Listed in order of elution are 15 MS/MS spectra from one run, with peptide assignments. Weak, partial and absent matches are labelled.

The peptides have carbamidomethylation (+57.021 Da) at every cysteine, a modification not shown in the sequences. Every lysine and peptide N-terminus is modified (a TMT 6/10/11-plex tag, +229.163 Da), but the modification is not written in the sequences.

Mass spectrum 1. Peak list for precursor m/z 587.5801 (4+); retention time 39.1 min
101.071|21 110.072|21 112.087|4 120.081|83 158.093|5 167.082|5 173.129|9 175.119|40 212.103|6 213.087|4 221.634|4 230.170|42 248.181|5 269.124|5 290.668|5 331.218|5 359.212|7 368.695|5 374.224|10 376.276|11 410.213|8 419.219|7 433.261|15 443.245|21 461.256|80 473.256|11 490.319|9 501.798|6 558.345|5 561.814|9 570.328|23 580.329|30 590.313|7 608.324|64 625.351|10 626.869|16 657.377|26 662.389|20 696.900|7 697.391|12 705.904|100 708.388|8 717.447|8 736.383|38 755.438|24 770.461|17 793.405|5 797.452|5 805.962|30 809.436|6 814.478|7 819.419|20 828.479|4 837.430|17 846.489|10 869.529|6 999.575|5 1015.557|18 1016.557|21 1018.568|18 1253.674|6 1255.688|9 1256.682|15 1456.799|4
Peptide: GSSFQTVSALHRENLNK at M+1 - near certain
Molecular formula: C96[13C]8H170N28[15N]2O31
Ions assigned: {"101.071": "immonium Q", "110.072": "immonium H", "112.087": "immonium R-NH3", "120.081": "immonium F", "230.170": "tag ion", "374.224": "b2", "376.276": "y1", "433.261": "a3", "443.245": "b3-H2O", "461.256": "b3", "490.319": "y2", "501.798": "y6++", "561.814": "y7-NH3++", "570.328": "y7++", "580.329": "y13+++", "590.313": "b4-H2O", "608.324": "b4", "626.869": "y8++", "662.389": "y9++", "696.900": "y10-H2O++", "697.391": "y10-NH3++", "705.904": "y10++", "708.388": "a5", "717.447": "y4", "736.383": "b5", "755.438": "y11++", "797.452": "y12-NH3++", "805.962": "y12++", "809.436": "a6", "819.419": "b6-H2O", "828.479": "y5-H2O", "837.430": "b6", "846.489": "y5"}

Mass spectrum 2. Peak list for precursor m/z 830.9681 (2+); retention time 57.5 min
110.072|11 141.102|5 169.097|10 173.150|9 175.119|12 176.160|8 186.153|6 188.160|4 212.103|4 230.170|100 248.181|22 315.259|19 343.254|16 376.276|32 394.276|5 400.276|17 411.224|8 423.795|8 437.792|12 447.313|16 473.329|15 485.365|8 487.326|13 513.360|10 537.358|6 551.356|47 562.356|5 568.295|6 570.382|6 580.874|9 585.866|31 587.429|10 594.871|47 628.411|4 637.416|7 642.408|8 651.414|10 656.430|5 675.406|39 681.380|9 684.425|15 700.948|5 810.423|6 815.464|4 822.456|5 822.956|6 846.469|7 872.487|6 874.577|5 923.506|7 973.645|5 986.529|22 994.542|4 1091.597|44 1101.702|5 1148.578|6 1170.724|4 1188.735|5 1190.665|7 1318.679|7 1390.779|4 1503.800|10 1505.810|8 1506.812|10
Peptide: IGLGNMGNPMAK - near certain
Molecular formula: C66[13C]8H127N17[15N]2O19S2
Taxon: Mus musculus
Ions assigned: {"230.170": "tag ion", "315.259": "a1", "343.254": "b1", "376.276": "y1", "400.276": "b2", "447.313": "y2", "485.365": "a3", "513.360": "b3", "570.382": "b4", "656.430": "a5", "675.406": "y4", "684.425": "b5", "815.464": "b6", "822.456": "prec-NH3++", "822.956": "prec-NH3++ isotope", "846.469": "y6", "872.487": "b7", "986.529": "b8", "1148.578": "y9", "1318.679": "y11"}

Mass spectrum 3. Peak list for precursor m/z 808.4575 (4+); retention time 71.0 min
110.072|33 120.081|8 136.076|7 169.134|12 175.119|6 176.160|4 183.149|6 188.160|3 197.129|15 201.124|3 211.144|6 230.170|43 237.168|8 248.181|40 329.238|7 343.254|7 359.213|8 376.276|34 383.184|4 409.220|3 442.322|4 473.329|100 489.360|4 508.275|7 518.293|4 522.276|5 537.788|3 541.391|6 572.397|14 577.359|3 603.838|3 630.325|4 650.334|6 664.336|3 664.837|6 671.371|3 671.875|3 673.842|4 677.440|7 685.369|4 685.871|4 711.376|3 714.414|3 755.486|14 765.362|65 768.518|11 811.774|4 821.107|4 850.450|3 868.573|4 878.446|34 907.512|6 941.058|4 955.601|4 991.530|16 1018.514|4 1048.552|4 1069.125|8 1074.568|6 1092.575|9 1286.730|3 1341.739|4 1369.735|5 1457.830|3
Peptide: EYQDLLNVKM(ox)ALDIEIATYRK at M+1 - likely; or EYQDLLN(deam)VKM(ox)ALDIEIATYRK - long shot
Either deamidation, or the instrument picked a heavier isotope.
Taxon: Mus musculus
Ions assigned for the first candidate: {"136.076": "immonium Y", "230.170": "tag ion", "359.213": "b1", "376.276": "y1", "522.276": "b2", "650.334": "b3", "765.362": "b4", "850.450": "a5", "878.446": "b5", "991.530": "b6"}

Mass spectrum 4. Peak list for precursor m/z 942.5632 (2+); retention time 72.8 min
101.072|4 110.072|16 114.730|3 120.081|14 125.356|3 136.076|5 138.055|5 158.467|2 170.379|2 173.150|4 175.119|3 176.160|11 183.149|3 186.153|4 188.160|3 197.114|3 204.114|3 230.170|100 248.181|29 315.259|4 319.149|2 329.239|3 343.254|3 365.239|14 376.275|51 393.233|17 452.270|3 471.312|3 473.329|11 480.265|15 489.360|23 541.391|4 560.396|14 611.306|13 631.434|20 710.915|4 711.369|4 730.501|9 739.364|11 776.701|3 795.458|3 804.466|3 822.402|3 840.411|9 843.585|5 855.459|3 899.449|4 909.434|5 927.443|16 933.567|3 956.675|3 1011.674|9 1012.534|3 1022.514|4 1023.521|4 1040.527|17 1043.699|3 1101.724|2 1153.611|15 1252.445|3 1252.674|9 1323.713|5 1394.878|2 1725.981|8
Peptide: YSMQTSLIVAALK at M+1 - near certain
Molecular formula: C80[13C]8H149N17[15N]2O23S
Taxon: Mus musculus
Ions assigned: {"101.072": "immonium Q", "136.076": "immonium Y", "230.170": "tag ion", "365.239": "a1", "376.275": "y1", "393.233": "b1", "452.270": "a2", "480.265": "b2", "489.360": "y2", "560.396": "y3", "611.306": "b3", "631.434": "y4", "711.369": "a4", "730.501": "y5", "739.364": "b4", "822.402": "b5-H2O", "840.411": "b5", "843.585": "y6", "899.449": "a6", "909.434": "b6-H2O", "927.443": "b6", "956.675": "y7", "1012.534": "a7", "1022.514": "b7-H2O", "1023.521": "b7-H2O isotope", "1040.527": "b7", "1043.699": "y8", "1153.611": "b8", "1252.674": "b9", "1323.713": "b10"}

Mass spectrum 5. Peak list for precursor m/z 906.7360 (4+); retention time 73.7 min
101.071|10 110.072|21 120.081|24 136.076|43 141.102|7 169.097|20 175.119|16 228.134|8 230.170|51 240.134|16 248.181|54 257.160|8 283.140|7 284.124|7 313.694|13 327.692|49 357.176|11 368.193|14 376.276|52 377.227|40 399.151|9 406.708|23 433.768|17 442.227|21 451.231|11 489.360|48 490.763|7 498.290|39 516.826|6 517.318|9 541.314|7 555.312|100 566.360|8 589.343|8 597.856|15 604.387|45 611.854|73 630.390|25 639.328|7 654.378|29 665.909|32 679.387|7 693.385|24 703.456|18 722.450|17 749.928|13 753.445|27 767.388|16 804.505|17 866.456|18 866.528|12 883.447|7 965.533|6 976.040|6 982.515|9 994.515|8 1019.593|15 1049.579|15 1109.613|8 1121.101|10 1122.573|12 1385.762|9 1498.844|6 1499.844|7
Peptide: VSTHVIENIYLPAAQTMNSGTFNTTVDIK at M+1 - very likely; or VSTHVIENIYLPAAQTMN(deam)SGTFNTTVDIK - long shot
Either deamidation, or the instrument picked a heavier isotope.
Molecular formula: C155[13C]8H262N38[15N]2O50S
Ions assigned for the first candidate: {"101.071": "immonium Q", "110.072": "immonium H", "120.081": "immonium F", "136.076": "immonium Y", "141.102": "internal PA-CO", "169.097": "internal PA", "228.134": "internal NI", "230.170": "tag ion", "240.134": "internal PAA", "327.692": "b4++", "357.176": "internal IEN", "368.193": "internal PAAQ", "376.276": "y1", "377.227": "b5++", "433.768": "b6++", "489.360": "y2", "498.290": "b7++", "517.318": "b3", "555.312": "b8++", "604.387": "y3", "611.854": "b9++", "654.378": "b4", "693.385": "b10++", "703.456": "y4", "749.928": "b11++", "753.445": "b5", "804.505": "y5", "866.528": "b6", "1019.593": "y7", "1109.613": "b8", "1385.762": "b10", "1498.844": "b11", "1499.844": "b11 isotope"}

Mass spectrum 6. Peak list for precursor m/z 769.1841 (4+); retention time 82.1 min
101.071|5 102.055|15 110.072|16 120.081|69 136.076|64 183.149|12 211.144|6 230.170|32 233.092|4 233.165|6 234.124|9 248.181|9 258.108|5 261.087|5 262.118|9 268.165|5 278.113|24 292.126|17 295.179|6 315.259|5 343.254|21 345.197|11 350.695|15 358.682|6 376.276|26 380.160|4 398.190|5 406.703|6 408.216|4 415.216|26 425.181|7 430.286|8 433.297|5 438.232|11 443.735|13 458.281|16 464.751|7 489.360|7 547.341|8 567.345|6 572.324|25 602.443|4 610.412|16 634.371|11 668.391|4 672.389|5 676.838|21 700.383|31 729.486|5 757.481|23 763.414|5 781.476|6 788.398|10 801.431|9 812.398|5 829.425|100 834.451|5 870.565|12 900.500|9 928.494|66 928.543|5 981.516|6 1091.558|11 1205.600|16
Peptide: IPIGFIPLGQTSSLSHTLFAESGNK at M+1 - very likely
Molecular formula: C135[13C]8H228N32[15N]2O40
Taxon: Mus musculus
Ions assigned: {"101.071": "immonium Q", "102.055": "immonium E", "110.072": "immonium H", "120.081": "immonium F", "230.170": "tag ion", "268.165": "internal PIG", "315.259": "a1", "343.254": "b1", "376.276": "y1", "547.341": "y3", "610.412": "b4", "634.371": "y4", "729.486": "a5", "757.481": "b5", "763.414": "y5", "801.431": "y13-H2O++", "834.451": "y6", "870.565": "b6", "981.516": "y7"}

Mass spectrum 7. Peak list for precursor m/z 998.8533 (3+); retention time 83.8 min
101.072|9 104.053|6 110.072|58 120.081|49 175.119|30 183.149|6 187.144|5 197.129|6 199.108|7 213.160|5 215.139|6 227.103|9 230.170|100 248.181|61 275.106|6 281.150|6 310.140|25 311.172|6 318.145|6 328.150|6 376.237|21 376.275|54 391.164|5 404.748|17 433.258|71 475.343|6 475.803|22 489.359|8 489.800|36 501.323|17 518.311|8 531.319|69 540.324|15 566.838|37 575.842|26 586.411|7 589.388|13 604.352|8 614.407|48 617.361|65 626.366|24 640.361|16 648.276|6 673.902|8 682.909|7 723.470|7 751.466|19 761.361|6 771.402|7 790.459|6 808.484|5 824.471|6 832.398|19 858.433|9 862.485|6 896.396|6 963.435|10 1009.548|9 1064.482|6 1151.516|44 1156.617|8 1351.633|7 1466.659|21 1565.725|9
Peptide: LGTLHGGLTATLVDSISTMALM(ox)CTER at M+1 - likely; or LGTLHGGLTATLVDSISTM(ox)ALMCTER at M+1 - long shot
The peaks do not settle the modification site.
Taxon: Mus musculus
Ions assigned for the first candidate: {"104.053": "immonium M", "110.072": "immonium H", "175.119": "y1", "187.144": "internal TL-CO", "197.129": "internal TL-H2O", "213.160": "internal LV", "215.139": "internal TL", "230.170": "tag ion", "376.237": "b5++", "391.164": "internal STMA", "404.748": "b6++", "433.258": "b7++", "489.800": "b8++", "501.323": "b3", "531.319": "b9-H2O++", "540.324": "b9++", "566.838": "b10-H2O++", "575.842": "b10++", "586.411": "a4", "614.407": "b4", "617.361": "b11-H2O++", "626.366": "b11++", "648.276": "y5-CH4SO", "673.902": "b12-H2O++", "682.909": "b12++", "723.470": "a5", "751.466": "b5", "761.361": "y6-CH4SO", "808.484": "b6", "824.471": "b15-H2O++", "832.398": "y7-CH4SO", "896.396": "y7", "963.435": "y8-CH4SO", "1064.482": "y9-CH4SO", "1151.516": "y10-CH4SO", "1351.633": "y12-CH4SO", "1466.659": "y13-CH4SO", "1565.725": "y14-CH4SO"}

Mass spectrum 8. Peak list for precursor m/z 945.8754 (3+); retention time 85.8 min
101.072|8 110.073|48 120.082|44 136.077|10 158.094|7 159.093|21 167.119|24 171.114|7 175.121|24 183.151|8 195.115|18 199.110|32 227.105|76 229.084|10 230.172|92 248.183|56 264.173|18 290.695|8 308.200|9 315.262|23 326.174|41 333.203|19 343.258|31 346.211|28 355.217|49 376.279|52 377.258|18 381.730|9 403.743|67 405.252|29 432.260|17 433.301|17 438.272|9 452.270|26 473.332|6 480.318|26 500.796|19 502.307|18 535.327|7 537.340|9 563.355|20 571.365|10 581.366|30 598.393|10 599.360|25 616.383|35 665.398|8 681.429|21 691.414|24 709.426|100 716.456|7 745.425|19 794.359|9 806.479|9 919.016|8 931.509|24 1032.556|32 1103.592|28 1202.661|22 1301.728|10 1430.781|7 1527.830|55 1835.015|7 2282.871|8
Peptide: IHTQPPPPPIPEVVATWEAISLGR at M+1 - very likely
Molecular formula: C129[13C]4H209N32[15N]O35
Taxon: Mus musculus
Ions assigned: {"101.072": "immonium Q", "110.073": "immonium H", "158.094": "y1-NH3", "159.093": "immonium W", "167.119": "internal PP-CO", "171.114": "internal VA", "175.121": "y1", "195.115": "internal PP", "199.110": "internal PE-CO", "227.105": "internal PE", "230.172": "tag ion", "264.173": "y5-H2O++", "308.200": "internal PPI", "315.262": "a1", "326.174": "internal PEV", "343.258": "b1", "346.211": "b4-H2O++", "355.217": "b4++", "403.743": "b5++", "405.252": "internal PPPI", "432.260": "y4", "452.270": "b6++", "480.318": "b2", "500.796": "b7++", "502.307": "internal PPPPI", "563.355": "b3-H2O", "581.366": "b3", "599.360": "y6-NH3", "616.383": "y6", "681.429": "a4", "691.414": "b4-H2O", "709.426": "b4", "745.425": "y7", "806.479": "b5", "931.509": "y8", "1032.556": "y9", "1103.592": "y10", "1202.661": "y11", "1301.728": "y12", "1430.781": "y13", "1527.830": "y14", "1835.015": "y17"}

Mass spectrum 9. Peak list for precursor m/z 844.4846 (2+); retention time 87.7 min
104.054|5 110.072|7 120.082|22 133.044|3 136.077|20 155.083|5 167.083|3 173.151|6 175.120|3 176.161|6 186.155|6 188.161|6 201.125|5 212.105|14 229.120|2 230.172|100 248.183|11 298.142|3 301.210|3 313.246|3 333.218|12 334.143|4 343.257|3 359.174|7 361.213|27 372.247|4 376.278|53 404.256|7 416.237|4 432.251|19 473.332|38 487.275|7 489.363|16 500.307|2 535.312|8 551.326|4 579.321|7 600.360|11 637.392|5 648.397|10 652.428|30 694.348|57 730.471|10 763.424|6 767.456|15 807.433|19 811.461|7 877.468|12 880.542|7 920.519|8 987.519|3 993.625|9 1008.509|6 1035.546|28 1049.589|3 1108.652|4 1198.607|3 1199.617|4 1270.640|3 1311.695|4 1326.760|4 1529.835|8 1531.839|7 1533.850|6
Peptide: MAFDLIDYLK at M+1 - near certain
Molecular formula: C74[13C]8H129N13[15N]2O20S
Taxon: Mus musculus
Ions assigned: {"104.054": "immonium M", "120.082": "immonium F", "136.077": "immonium Y", "201.125": "internal DL-CO", "229.120": "internal DL", "230.172": "tag ion", "333.218": "a1", "334.143": "internal AFD", "361.213": "b1", "376.278": "y1", "404.256": "a2", "432.251": "b2", "489.363": "y2", "551.326": "a3", "579.321": "b3", "652.428": "y3", "694.348": "b4", "767.456": "y4", "807.433": "b5", "880.542": "y5", "920.519": "b6", "993.625": "y6", "1035.546": "b7", "1108.652": "y7", "1198.607": "b8", "1199.617": "b8 isotope", "1311.695": "b9", "1326.760": "y9"}

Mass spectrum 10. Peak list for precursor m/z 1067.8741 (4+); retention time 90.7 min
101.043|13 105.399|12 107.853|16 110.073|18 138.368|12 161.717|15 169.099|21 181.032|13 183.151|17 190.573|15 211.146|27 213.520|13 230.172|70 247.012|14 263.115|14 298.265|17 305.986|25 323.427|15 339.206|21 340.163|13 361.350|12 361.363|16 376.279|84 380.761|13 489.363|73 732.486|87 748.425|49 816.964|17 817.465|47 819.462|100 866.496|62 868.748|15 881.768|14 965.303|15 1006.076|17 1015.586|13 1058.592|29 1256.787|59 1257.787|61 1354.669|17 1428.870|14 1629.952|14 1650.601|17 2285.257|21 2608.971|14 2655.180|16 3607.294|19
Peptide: NSFGLAPAAPLQVHVPLSPNQTVEISLPLNTVGSVLK at M+2 - likely; or NSFGLAPAAPLQVHVPLSPN(deam)QTVEISLPLNTVGSVLK at M+1 - long shot
Either deamidation, or the instrument picked a heavier isotope.
Taxon: Mus musculus
Ions assigned for the first candidate: {"110.073": "immonium H", "169.099": "internal AP", "183.151": "internal PL-CO", "211.146": "internal PL", "230.172": "tag ion", "339.206": "internal PLQ", "340.163": "internal PNQ", "376.279": "y1", "489.363": "y2", "732.486": "y5", "748.425": "b5", "816.964": "b14++", "817.465": "b14++ isotope", "819.462": "b6", "866.496": "b15++", "1006.076": "b18-H2O++", "1058.592": "b9", "1256.787": "y10", "1257.787": "y10 isotope"}

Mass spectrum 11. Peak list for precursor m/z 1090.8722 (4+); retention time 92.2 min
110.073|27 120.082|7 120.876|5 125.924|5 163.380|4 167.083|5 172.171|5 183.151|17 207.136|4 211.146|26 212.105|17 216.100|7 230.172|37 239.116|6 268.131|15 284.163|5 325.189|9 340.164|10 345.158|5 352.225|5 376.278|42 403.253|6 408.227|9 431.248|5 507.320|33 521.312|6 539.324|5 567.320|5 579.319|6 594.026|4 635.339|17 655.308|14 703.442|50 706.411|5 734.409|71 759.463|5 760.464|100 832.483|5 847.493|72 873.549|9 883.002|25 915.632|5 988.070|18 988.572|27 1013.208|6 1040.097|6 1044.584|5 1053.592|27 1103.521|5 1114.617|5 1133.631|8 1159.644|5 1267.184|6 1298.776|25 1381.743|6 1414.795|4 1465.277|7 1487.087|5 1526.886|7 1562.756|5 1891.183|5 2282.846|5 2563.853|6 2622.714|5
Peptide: NSFGVIPSTPLAIHTPLMPN(deam)QSIDVSLPLNTLGPVMK at M+2 - toss-up; or NSFGVIPSTPLAIHTPLMPNQSIDVSLPLNTLGPVMK at M+3 - long shot; or NSFGVIPSTPLAIHTPLMPNQ(deam)SIDVSLPLNTLGPVMK at M+2 - long shot
Either deamidation, or the instrument picked a heavier isotope.
Taxon: Mus musculus
Ions assigned for the first candidate: {"110.073": "immonium H", "120.082": "immonium F", "183.151": "internal IP-CO", "211.146": "internal IP", "216.100": "internal QS", "230.172": "tag ion", "239.116": "internal HT", "325.189": "internal PLN", "352.225": "y4++", "376.278": "y1", "403.253": "a2", "431.248": "b2", "507.320": "y2", "539.324": "internal PLNTL", "567.320": "internal PSTPLA", "635.339": "b4", "703.442": "y4", "706.411": "a5", "734.409": "b5", "760.464": "y5", "832.483": "b14++", "847.493": "b6", "873.549": "y6", "883.002": "b15++", "988.070": "b17++", "988.572": "b17++ isotope", "1044.584": "b18-H2O++", "1053.592": "b18++", "1114.617": "b9-H2O", "1267.184": "b22++", "1298.776": "y10", "1465.277": "b26-H2O++", "1526.886": "b13"}

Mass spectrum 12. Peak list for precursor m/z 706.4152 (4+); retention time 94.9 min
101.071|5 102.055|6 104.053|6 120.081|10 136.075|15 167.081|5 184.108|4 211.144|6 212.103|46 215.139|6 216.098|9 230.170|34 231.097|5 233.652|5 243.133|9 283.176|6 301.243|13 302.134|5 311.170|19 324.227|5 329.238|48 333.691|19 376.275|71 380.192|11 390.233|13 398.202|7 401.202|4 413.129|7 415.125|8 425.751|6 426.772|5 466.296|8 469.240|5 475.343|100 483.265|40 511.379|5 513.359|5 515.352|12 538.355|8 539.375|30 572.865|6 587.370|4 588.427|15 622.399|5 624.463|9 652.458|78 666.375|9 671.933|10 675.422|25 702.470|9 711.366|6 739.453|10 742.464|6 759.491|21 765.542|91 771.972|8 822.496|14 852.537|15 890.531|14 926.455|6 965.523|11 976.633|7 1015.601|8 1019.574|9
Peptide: VHAELADVLTEAVVDSILAIRK at M+2 - very likely
Molecular formula: C121[13C]8H220N30[15N]2O37
Taxon: Mus musculus
Ions assigned: {"102.055": "immonium E", "230.170": "tag ion", "233.652": "b2++", "301.243": "a1", "302.134": "internal TEA", "329.238": "b1", "333.691": "b4++", "376.275": "y1", "390.233": "b5++", "401.202": "internal TEAV", "425.751": "b6++", "466.296": "b2", "483.265": "b7++", "515.352": "y7++", "572.865": "y8++", "622.399": "y9++", "666.375": "b4", "671.933": "y10++", "771.972": "y12++", "822.496": "y13++", "965.523": "b7"}
Looks chimeric with: VPLLLPNVSALESQIEMGNIVK, charge 4, m/z 706.42; its peaks: y2 475.343, b3 539.375, y3 588.427, b4 652.458, y4 702.470, y5 759.491, b5 765.542, y6 890.531, b7 976.633, y7 1019.574

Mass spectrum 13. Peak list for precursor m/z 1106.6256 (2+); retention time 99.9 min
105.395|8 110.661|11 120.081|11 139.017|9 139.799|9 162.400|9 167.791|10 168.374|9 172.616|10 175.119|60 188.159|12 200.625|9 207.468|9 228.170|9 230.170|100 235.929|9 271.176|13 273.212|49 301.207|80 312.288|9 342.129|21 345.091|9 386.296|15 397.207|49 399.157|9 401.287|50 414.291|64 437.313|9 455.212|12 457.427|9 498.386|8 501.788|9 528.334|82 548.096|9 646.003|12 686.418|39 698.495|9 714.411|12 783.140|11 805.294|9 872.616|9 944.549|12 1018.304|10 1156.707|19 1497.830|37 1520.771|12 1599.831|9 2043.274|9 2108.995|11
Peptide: AINWPEDIVFPALDILR at M+1 - near certain
Molecular formula: C102[13C]4H164N23[15N]O27
Taxon: Mus musculus
Ions assigned: {"120.081": "immonium F", "175.119": "y1", "230.170": "tag ion", "271.176": "y2-NH3", "273.212": "a1", "301.207": "b1", "342.129": "internal PED", "386.296": "a2", "397.207": "internal PALD", "401.287": "y3", "414.291": "b2", "455.212": "internal PEDI", "528.334": "b3", "686.418": "a4", "714.411": "b4", "944.549": "y8", "1156.707": "y10", "1497.830": "y13"}

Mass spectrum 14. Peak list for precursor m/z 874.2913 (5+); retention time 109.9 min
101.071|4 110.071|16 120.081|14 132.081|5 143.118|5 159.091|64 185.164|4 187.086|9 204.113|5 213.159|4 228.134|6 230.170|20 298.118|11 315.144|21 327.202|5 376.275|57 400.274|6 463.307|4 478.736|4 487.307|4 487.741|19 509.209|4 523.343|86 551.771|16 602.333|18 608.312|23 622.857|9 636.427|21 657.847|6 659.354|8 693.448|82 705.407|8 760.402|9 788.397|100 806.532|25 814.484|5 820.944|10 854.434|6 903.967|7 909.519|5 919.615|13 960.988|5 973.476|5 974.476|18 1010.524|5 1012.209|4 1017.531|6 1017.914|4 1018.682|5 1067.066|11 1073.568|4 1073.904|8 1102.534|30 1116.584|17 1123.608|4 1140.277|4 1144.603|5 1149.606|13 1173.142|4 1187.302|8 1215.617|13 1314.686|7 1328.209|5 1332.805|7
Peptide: GLSDGEWQLVLNVWGKVEADLAGHGQEVLIGLFK at M+2 - near certain
Molecular formula: C193[13C]12H321N46[15N]3O55
Taxon: Mus musculus
Ions assigned: {"101.071": "immonium Q", "110.071": "immonium H", "120.081": "immonium F", "159.091": "immonium W", "185.164": "internal LV-CO", "213.159": "internal LV", "228.134": "internal LN", "230.170": "tag ion", "315.144": "internal WQ", "327.202": "internal VLN", "376.275": "y1", "400.274": "b2", "487.307": "b3", "523.343": "y2", "602.333": "b4", "636.427": "y3", "659.354": "b5", "693.448": "y4", "760.402": "a6", "788.397": "b6", "806.532": "y5", "919.615": "y6", "974.476": "b7", "1017.914": "y24+++", "1018.682": "y7", "1073.568": "b26+++", "1073.904": "b26+++ isotope", "1102.534": "b8", "1116.584": "b27+++", "1149.606": "b28+++", "1187.302": "b29+++", "1215.617": "b9", "1314.686": "b10", "1328.209": "b20++", "1332.805": "y10"}

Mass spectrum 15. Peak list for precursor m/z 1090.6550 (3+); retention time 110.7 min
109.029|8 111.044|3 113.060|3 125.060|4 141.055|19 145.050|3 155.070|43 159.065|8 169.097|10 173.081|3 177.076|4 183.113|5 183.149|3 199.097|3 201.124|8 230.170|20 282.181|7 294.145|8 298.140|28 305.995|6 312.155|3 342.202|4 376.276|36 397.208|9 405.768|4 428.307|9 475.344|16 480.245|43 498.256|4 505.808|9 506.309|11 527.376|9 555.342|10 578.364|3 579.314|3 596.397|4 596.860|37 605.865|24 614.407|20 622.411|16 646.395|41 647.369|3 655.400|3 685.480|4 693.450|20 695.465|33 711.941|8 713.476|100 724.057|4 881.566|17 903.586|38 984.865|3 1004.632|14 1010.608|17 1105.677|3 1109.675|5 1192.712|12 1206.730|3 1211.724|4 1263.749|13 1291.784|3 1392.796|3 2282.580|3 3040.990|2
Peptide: VVVSVPAEVTVILLDIEGTTTPIAFVK at M+1 - near certain
Molecular formula: C147[13C]8H260N30[15N]2O43
Taxon: Mus musculus
Ions assigned: {"169.097": "internal PA", "183.113": "internal VT-H2O", "201.124": "internal VT", "230.170": "tag ion", "282.181": "internal PIA", "298.140": "internal PAE", "342.202": "internal LLD", "376.276": "y1", "397.208": "internal VPAE", "428.307": "b2", "475.344": "y2", "498.256": "internal PAEVT", "527.376": "b3", "596.397": "b4-H2O", "614.407": "b4", "622.411": "y3", "685.480": "a5", "693.450": "y4", "695.465": "b5-H2O", "713.476": "b5", "881.566": "b7", "903.586": "y6", "1004.632": "y7", "1010.608": "b8", "1105.677": "y8", "1109.675": "b9", "1192.712": "b10-H2O", "1206.730": "y9", "1263.749": "y10", "1291.784": "b11-H2O", "1392.796": "y11"}

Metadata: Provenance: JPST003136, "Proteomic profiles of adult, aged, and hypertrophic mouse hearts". The sample comes from Mus musculus. Conditions of this sample: strain: C57BL/6J; material: heart left ventricle. Digestion of the proteins employed trypsin. MS/MS on Q Exactive, fragmentation by HCD.